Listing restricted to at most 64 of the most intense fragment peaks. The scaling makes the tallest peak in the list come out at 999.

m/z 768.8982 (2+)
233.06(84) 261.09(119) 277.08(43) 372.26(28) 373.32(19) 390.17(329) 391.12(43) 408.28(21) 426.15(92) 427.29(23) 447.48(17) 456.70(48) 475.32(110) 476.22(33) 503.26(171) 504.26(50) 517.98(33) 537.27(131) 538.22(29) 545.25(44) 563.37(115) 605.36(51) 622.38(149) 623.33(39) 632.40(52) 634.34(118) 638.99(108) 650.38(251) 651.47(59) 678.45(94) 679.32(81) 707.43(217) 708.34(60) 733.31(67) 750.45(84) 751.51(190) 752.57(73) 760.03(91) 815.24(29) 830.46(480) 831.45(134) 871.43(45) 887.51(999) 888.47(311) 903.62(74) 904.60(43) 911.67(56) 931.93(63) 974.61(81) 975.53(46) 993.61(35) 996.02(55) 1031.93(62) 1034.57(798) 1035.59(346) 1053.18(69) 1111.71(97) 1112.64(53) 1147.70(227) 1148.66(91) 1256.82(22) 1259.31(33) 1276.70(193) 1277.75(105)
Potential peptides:
1) IFEIFGPVAHPFY (0.99)
Elemental formula: C79H105N15O17; Error: +0.4 ppm; Share of listed intensity explained: 82%; Bonds covered: 10 of 12; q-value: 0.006; Protein's organism: Homo sapiens; Observed mass: 1535.782 Da
Assignments:
| m/z | ion |
|---|---|
| 261.09 | b2+ |
| 372.26 | b3-H2O+ |
| 390.17 | b3+ |
| 391.12 | b3+ isotope |
| 408.28 | y3-H2O+ |
| 426.15 | y3+ |
| 427.29 | y3+ isotope |
| 475.32 | a4+ |
| 503.26 | b4+ |
| 504.26 | b4+ isotope |
| 517.98 | y9++ |
| 545.25 | y4-H2O+ |
| 563.37 | y4+ |
| 622.38 | a5+ |
| 632.40 | b5-H2O+ |
| 634.34 | y5+ |
| 638.99 | y11++ |
| 650.38 | b5+ |
| 651.47 | b5+ isotope |
| 678.45 | b12++ |
| 707.43 | b6+ |
| 708.34 | b6+ isotope |
| 733.31 | y6+ |
| 760.03 | precursor-H2O++ |
| 830.46 | y7+ |
| 831.45 | y7+ isotope |
| 887.51 | y8+ |
| 888.47 | y8+ isotope |
| 903.62 | b8+ |
| 904.60 | b8+ isotope |
| 974.61 | b9+ |
| 975.53 | b9+ isotope |
| 1034.57 | y9+ |
| 1035.59 | y9+ isotope |
| 1111.71 | b10+ |
| 1112.64 | b10+ isotope |
| 1147.70 | y10+ |
| 1148.66 | y10+ isotope |
| 1276.70 | y11+ |
| 1277.75 | y11+ isotope |

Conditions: Origin (species): Homo sapiens. Conditions of this sample: strain: Flp-In T-REx 293; material: cells; time: 3 h induction. The proteins were cleaved with trypsin. MS instrument: LTQ Orbitrap Elite. Fragment tolerance: 0.5 m/z.